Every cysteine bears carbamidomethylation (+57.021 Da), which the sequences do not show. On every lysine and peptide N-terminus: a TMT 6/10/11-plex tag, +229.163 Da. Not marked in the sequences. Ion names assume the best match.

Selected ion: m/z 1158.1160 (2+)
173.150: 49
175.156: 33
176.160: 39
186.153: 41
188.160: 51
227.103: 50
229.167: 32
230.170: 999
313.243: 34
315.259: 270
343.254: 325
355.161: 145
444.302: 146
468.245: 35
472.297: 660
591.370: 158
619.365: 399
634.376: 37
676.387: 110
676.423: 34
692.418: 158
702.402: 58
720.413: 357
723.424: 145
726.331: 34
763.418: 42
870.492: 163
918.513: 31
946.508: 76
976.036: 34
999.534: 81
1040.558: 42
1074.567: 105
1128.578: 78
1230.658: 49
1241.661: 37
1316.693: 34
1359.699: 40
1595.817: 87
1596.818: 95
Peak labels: 723.424: y4; 870.492: y5 +F; 999.534: y6 +E; 1128.578: y7 +E; 1241.661: y8 +I; 1595.817: y11 +PEQ; 343.254: b1 +I; 472.297: b2 +E; 619.365: b3 +F; 720.413: b4 +T; 946.508: b6 +PE; 1074.567: b7 +Q; 1316.693: b9 +IE; 702.402: b4-H2O; 315.259: a1; 444.302: a2; 591.370: a3; 692.418: a4; 918.513: a6; 227.103: internal-PE; 355.161: internal-PEQ; 468.245: internal-PEQI; 634.376: internal-EFK; 726.331: internal-PEQIEE; 763.418: internal-EEFK; 230.170: intact tag; 1596.818: y11+i
Best hit: IEFTPEQIEEFKEAF (99%)
Molecular formula: C103[13C]8H165N19[15N]2O32
Precursor mass error: +1.5 ppm
Share of listed intensity explained: 89%
Bonds covered: 10 of 14
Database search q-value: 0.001
Protein's organism: Mus musculus
Measured neutral mass: 2314.217 Da
Termini: one end was not made by the enzyme
Order taken from the database: P5-E6, K12-F15

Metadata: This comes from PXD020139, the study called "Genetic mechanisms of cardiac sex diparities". The material is from Mus musculus. Recorded for this sample: material: heart; mixed conditions: sexes and strains or genotypes in one TMT set; fraction: 3. Enzyme: trypsin. MS2 spectra: HCD, acquired on Q Exactive HF.